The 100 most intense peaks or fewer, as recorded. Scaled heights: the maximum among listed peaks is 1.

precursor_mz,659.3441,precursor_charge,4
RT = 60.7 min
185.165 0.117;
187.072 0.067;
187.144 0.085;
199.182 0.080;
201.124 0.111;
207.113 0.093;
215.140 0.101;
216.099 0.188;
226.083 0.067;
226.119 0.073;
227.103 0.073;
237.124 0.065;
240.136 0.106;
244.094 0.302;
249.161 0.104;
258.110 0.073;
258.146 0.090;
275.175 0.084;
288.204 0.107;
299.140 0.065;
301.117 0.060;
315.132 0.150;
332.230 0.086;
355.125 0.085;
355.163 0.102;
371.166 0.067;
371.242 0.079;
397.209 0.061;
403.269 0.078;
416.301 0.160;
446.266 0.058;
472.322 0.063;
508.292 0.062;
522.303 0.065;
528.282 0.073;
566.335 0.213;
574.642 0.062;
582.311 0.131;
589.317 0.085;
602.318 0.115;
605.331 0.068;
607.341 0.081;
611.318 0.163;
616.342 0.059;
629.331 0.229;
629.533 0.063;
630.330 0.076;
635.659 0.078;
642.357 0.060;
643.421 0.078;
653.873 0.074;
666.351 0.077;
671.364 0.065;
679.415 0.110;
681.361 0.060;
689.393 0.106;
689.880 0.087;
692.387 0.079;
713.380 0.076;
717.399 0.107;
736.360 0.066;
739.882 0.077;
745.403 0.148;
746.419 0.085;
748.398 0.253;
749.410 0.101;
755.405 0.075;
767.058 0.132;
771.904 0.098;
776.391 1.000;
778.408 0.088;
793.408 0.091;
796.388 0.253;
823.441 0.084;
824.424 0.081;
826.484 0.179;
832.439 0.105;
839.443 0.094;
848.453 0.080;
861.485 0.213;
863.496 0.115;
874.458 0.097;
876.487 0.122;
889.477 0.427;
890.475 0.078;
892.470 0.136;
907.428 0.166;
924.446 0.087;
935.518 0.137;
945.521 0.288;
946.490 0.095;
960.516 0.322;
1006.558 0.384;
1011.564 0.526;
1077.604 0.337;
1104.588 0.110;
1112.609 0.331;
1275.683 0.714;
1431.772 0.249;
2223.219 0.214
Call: LREETFIANEGVYTGQFIYAGKK
Certainty: 0.99
Modified residues: none; Error: -0.6 ppm; Intensity explained: 41%; Protein: Large ribosomal subunit protein uL2 (RPL2, A0A1D8PF08); Residues: 71-93; Neutral mass: 2633.347 Da; Order not fixed by the main ion series: L1-E4, N9-E10, G11-V12, G15-Q16, G21-K23
Peak assignments: b6 (776.391), y11 (1275.683), y9 (1011.564), b7 (889.477), y10 (1112.609), b8 (960.516), a6 (748.398), y13 (1431.772), b5 (629.331), a7 (861.485), y5 (566.335), y7 (826.484), b5-H2O (611.318), internal ANE (315.132), y6 (679.415), y14-H2O^2+ (771.904), y3 (332.230), a3 (371.242), y4 (403.269), b7 isotope (890.475), b5 isotope (630.330), b4 (528.282), internal NEG (301.117)

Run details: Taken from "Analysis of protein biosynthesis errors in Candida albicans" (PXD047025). Organism(s): Candida albicans. Proteolytic enzyme: trypsin. Tandem mass spectra were obtained on Q Exactive.